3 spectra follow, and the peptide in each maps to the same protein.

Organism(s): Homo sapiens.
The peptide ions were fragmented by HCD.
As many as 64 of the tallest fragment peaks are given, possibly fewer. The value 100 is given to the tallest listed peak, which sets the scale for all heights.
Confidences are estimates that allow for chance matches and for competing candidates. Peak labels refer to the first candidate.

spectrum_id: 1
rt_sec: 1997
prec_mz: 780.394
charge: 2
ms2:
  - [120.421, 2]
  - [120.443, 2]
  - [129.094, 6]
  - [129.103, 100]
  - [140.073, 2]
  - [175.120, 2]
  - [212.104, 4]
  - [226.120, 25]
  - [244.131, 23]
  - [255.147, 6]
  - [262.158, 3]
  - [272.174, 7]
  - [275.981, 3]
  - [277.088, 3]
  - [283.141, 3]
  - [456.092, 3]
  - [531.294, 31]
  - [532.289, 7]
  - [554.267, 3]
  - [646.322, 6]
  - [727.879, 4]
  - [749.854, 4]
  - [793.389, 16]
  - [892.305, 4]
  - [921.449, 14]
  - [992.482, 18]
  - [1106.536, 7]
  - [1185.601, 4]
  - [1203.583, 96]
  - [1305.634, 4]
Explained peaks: y1 175.12; int PN 212.10; int DK 244.13; y2-NH3 255.15; y2 272.17; int PNA 283.14; y5 531.29; y6 646.32; y7 793.39; y8 921.45; y9 992.48; y10 1106.54; y11 1203.58
Assignment: LDKPNAQFDSTAPR
Est. probability: 99%
Competing matches: -

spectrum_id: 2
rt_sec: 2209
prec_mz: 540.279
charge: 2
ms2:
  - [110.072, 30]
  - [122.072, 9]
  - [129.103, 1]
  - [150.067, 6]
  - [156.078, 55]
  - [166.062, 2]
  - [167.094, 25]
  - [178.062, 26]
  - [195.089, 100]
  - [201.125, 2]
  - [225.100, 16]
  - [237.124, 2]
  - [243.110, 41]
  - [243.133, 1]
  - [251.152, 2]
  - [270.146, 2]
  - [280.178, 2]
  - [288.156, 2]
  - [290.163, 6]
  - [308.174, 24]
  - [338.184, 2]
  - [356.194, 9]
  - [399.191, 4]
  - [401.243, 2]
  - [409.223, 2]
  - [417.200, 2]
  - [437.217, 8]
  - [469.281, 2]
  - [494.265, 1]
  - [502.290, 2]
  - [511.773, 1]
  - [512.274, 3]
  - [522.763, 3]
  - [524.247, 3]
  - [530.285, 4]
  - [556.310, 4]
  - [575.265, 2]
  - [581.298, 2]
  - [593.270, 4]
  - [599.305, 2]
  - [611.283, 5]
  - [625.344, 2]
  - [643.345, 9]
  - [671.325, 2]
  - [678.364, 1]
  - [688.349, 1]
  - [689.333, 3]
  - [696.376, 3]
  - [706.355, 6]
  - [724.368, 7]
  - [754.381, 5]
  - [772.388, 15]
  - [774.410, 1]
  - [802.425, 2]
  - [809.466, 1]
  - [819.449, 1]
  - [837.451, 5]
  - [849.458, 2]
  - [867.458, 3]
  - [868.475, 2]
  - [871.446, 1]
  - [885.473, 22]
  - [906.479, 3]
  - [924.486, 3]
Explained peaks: immonium H 110.07; y1 156.08; a2 167.09; b2 195.09; int SL 201.13; y2-H2O 225.10; y2 243.11; int HL 251.15; int SSL-H2O 270.15; a3 280.18; int SSL 288.16; b3-H2O 290.16; b3 308.17; y3-H2O 338.18; y3 356.19; int SSLL 401.24; a4 409.22; int LESS 417.20; b4 437.22; y4 469.28; y9++ 511.77; b5 524.25; y5 556.31; b6-H2O 593.27; b6 611.28; y6 643.35; a7 696.38; b7-H2O 706.36; b7 724.37; y7-H2O 754.38; y7 772.39; b8-H2O 819.45; b8 837.45; y8-H2O 867.46; y8 885.47; b9-H2O 906.48; b9 924.49
Assignment: GHLESSLLSH
Est. probability: 99%
Competing matches: -

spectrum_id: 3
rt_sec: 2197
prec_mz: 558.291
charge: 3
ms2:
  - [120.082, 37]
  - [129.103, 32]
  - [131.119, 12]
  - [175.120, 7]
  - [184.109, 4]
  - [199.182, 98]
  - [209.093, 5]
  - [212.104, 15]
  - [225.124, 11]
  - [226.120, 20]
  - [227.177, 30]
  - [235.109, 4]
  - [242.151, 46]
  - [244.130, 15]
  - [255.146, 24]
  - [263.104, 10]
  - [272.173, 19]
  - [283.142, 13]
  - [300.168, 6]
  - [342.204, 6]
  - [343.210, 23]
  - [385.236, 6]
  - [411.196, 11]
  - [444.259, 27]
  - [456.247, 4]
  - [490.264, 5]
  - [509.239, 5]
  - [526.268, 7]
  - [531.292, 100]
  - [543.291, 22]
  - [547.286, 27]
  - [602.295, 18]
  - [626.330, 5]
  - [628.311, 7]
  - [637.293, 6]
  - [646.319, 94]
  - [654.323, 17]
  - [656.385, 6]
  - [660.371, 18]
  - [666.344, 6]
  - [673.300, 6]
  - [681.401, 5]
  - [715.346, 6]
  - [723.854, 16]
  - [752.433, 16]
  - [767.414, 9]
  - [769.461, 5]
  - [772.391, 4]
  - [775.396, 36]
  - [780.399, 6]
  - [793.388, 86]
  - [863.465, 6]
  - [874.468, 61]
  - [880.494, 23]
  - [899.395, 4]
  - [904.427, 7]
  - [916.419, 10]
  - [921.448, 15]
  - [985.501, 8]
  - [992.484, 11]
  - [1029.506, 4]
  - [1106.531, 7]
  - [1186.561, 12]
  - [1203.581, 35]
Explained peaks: immonium F 120.08; y1 175.12; int PN-CO 184.11; a2 199.18; int PN 212.10; b2 227.18; int FD-CO 235.11; int DK 244.13; y2-NH3 255.15; int FD 263.10; y2 272.17; int PNA 283.14; b3 342.20; y3 343.21; y4 444.26; y5 531.29; y11++ 602.30; y6-H2O 628.31; y6 646.32; y12++ 666.34; int PNAQFD 673.30; b6 681.40; y13-NH3++ 715.35; y13++ 723.85; b7 752.43; y14++ 780.40; y7 793.39; b8-NH3 863.47; b8 880.49; y8-NH3 904.43; y8 921.45; y9 992.48; y10 1106.53; y11-NH3 1186.56; y11 1203.58
Assignment: LLDKPNAQFDSTAPR
Est. probability: 90%
Competing matches: -

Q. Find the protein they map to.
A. Galactosylgalactosylxylosylprotein 3-beta-glucuronosyltransferase 3 (B3GAT3, O94766).

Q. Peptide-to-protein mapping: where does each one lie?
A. LLDKPNAQFDSTAPR (263-277), LDKPNAQFDSTAPR (264-277), GHLESSLLSH (278-287).

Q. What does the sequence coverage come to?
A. 7% coverage, from 25 of 335 residues.